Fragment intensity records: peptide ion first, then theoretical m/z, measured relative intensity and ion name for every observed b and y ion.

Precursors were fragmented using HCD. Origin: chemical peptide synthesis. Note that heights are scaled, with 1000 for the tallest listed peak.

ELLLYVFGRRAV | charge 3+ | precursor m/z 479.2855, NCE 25
  (653.903,40) "y11 2+"
  (597.361,640) "y10 2+"
  (540.819,790) "y9 2+"
  (484.277,1000) "y8 2+"
  (402.746,160) "y7 2+"
  (356.218,20) "b3"
  (353.211,50) "y6 2+"
  (243.134,60) "b2"
  (118.086,20) "y1"

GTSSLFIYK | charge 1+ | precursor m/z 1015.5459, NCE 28
  (869.440,130) "b8"
  (857.477,120) "y7"
  (770.445,250) "y6"
  (706.377,500) "b7"
  (683.413,160) "y5"
  (593.293,850) "b6"
  (570.329,1000) "y4"
  (446.225,300) "b5"
  (423.260,820) "y3"
  (333.140,90) "b4"
  (310.176,510) "y2"
  (147.113,130) "y1"

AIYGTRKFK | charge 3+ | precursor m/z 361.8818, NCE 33
  (899.510,210) "y7"
  (736.446,1000) "y6"
  (679.425,160) "y5"
  (578.377,50) "y4"
  (506.801,50) "y8 2+"
  (450.259,900) "y7 2+"
  (422.276,50) "y3"
  (368.727,320) "y6 2+"
  (340.216,40) "y5 2+"
  (294.181,150) "y2"
  (185.128,180) "b2"
  (147.113,380) "y1"

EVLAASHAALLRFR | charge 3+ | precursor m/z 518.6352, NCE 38
  (983.590,20) "y8"
  (846.531,100) "y7"
  (775.494,70) "y6"
  (712.928,30) "y13 2+"
  (704.457,40) "y5"
  (663.394,760) "y12 2+"
  (606.852,1000) "y11 2+"
  (591.373,30) "y4"
  (571.333,640) "y10 2+"
  (535.815,400) "y9 2+"
  (492.299,220) "y8 2+"
  (484.277,60) "b5"
  (478.288,10) "y3"
  (423.769,120) "y7 2+"
  (388.250,30) "y6 2+"
  (342.202,30) "b3"
  (322.187,50) "y2"
  (296.190,30) "y4 2+"
  (229.118,220) "b2"
  (175.119,110) "y1"

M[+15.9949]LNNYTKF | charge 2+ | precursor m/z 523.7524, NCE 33
  (899.462,210) "y7"
  (786.378,580) "y6"
  (672.335,240) "y5"
  (652.276,170) "b5"
  (558.292,170) "y4"
  (489.213,160) "b4"
  (395.229,320) "y3"
  (375.170,140) "b3"
  (294.181,620) "y2"
  (261.127,390) "b2"
  (166.086,1000) "y1"

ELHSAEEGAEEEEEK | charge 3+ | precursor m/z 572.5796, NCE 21
  (1053.448,80) "b10"
  (924.406,380) "b9"
  (920.384,380) "y8"
  (863.363,170) "y7"
  (853.369,450) "b8"
  (796.347,370) "b7"
  (792.326,1000) "y6"
  (785.313,90) "b14 2+"
  (720.792,90) "b13 2+"
  (667.305,160) "b6"
  (663.283,840) "y5"
  (591.749,110) "b11 2+"
  (534.241,350) "y4"
  (527.228,380) "b10 2+"
  (525.217,90) "y9 2+"
  (462.707,560) "b9 2+"
  (460.696,280) "y8 2+"
  (432.185,290) "y7 2+"
  (427.188,480) "b8 2+"
  (405.198,110) "y3"
  (398.677,240) "b7 2+"
  (396.667,270) "y6 2+"
  (276.155,140) "y2"
  (147.113,160) "y1"

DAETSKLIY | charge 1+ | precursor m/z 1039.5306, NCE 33
  (924.504,10) "y8"
  (858.457,260) "b8"
  (745.373,1000) "b7"
  (724.424,20) "y6"
  (632.289,170) "b6"
  (623.376,50) "y5"
  (536.344,100) "y4"
  (504.194,200) "b5"
  (417.162,350) "b4"
  (316.114,440) "b3"
  (295.165,30) "y2"
  (187.071,260) "b2"
  (182.081,10) "y1"

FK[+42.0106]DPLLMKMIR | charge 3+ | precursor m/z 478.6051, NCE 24
  (1001.600,40) "y8"
  (887.470,40) "b7"
  (791.463,120) "y6"
  (756.429,110) "b6"
  (678.379,240) "y5"
  (643.870,400) "y10 2+"
  (643.345,140) "b5"
  (558.817,1000) "y9 2+"
  (547.338,190) "y4"
  (530.261,30) "b4"
  (501.304,930) "y8 2+"
  (452.777,30) "y7 2+"
  (433.208,240) "b3"
  (419.243,150) "y3"
  (396.235,70) "y6 2+"
  (339.693,100) "y5 2+"
  (318.181,190) "b2"
  (288.203,30) "y2"
  (274.173,30) "y4 2+"
  (175.119,30) "y1"

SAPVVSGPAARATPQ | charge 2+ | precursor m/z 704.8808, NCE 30
  (1250.685,30) "y13"
  (1165.632,180) "b13"
  (1153.632,70) "y12"
  (1054.564,500) "y11"
  (955.496,1000) "y10"
  (868.464,520) "y9"
  (811.442,490) "y8"
  (714.389,10) "y7"
  (643.352,40) "y6"
  (625.846,510) "y13 2+"
  (598.320,30) "b7"
  (572.315,40) "y5"
  (541.298,30) "b6"
  (527.786,20) "y11 2+"
  (478.251,10) "y10 2+"
  (454.266,100) "b5"
  (434.735,10) "y9 2+"
  (406.225,20) "y8 2+"
  (355.198,240) "b4"
  (345.177,30) "y3"
  (256.129,220) "b3"
  (244.129,570) "y2"
  (159.076,30) "b2"
  (147.076,110) "y1"